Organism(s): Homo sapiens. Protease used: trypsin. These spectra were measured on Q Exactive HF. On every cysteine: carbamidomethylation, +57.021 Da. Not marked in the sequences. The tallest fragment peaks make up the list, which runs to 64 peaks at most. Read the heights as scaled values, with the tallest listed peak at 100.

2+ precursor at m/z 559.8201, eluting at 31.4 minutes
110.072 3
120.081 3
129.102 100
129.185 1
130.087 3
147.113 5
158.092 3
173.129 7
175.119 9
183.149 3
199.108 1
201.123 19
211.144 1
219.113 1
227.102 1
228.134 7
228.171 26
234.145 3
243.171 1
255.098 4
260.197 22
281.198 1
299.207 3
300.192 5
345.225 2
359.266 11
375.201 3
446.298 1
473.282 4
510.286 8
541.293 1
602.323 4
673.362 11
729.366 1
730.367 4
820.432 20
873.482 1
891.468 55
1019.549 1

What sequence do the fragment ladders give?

From precursor m/z 559.8201 and charge 2+, the neutral mass comes to 1117.626 Da.

y series | from C-terminus | start H2O + H+ (19.018):
y1 175.119: +156.101 = R
y3 345.225: +170.106 = a gap that may be A + V, or G + L/I (this step gives no order)
y4 473.282: +128.057 = Q
y5 602.323: +129.041 = E
y6 673.362: +71.039 = A
y7 820.432: +147.070 = F
y8 891.468: +71.036 = A
y9 1019.549: +128.081 = K
MH+ - last y ion: 99.08 = V

Beginning at a proton (1.007), read the b ions from the N-terminus:
b2 228.171: +227.164 = a gap that may be K + V (this step gives no order)
b3 299.207: +71.036 = A

That gives VKAFAEQ[gap 170.106]R; these steps do not settle the rest.

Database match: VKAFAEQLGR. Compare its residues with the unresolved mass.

The gap of 170.106 is LG, calculated 170.106.
Calculated mass 1117.624 Da; observed 1117.626 Da.

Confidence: 99%
Fragment annotation:
m/z 175.12: y1
m/z 345.23: y3
m/z 473.28: y4
m/z 602.32: y5
m/z 673.36: y6
m/z 820.43: y7
m/z 891.47: y8
m/z 1019.55: y9
m/z 510.29: y9 2+
m/z 228.17: b2
m/z 299.21: b3
m/z 158.09: y1-NH3
m/z 211.14: b2-NH3
m/z 281.20: b3-H2O
m/z 219.11: int AF
m/z 120.08: Imm-F